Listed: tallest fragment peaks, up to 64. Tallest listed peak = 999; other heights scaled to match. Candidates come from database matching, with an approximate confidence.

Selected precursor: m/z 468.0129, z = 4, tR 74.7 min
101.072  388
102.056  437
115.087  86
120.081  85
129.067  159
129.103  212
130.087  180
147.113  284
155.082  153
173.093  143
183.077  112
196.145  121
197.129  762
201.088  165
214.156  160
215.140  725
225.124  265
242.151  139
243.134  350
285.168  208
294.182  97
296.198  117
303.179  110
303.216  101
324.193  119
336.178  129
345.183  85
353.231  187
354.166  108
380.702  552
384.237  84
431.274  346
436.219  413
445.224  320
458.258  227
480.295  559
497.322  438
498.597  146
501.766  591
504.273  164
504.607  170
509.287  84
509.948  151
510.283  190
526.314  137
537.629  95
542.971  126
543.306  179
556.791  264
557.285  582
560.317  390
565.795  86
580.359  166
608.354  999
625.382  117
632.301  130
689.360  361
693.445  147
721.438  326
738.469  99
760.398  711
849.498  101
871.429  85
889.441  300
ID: ELVRQLQLEAEEQRK (0.99)
Monoisotopic mass: 1868.0116 Da | Precursor mass error: +5.8 ppm | Taxon: Homo sapiens | Neutral mass: 1868.022 Da | Residues the ladder does not order: E1-L2, R4-L6
Marked peaks: imm Q (101.072) | a1 (102.056) | y1-H2O (129.103) | y1-NH3 (130.087) | y1 (147.113) | internal EA-CO (173.093) | internal EA-H2O (183.077) | internal EA (201.088) | internal QL-CO (214.156) | a2 (215.140) | b2-H2O (225.124) | internal QL (242.151) | b2 (243.134) | internal RQ (285.168) | y2 (303.216) | b3-H2O (324.193) | y5-H2O++ (336.178) | y5++ (345.183) | y6++ (380.702) | internal VRQ (384.237) | y3 (431.274) | y7-H2O++ (436.219) | y7++ (445.224) | b4-H2O (480.295) | internal LVRQ (497.322) | y8++ (501.766) | y12+++ (509.948) | y12+++ isotope (510.283) | internal RQLQ (526.314) | y13+++ (542.971) | y13+++ isotope (543.306) | y9-H2O++ (556.791) | y9-NH3++ (557.285) | y4 (560.317) | y9++ (565.795) | b5-H2O (608.354) | y5 (689.360) | b6-H2O (721.438) | y6 (760.398) | b7-H2O (849.498) | y7-H2O (871.429) | y7 (889.441)

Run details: The sample originates from Homo sapiens. The sample: method: Q Exactive, LC-MS/MS. Cleaved with trypsin. Precursors were fragmented using HCD.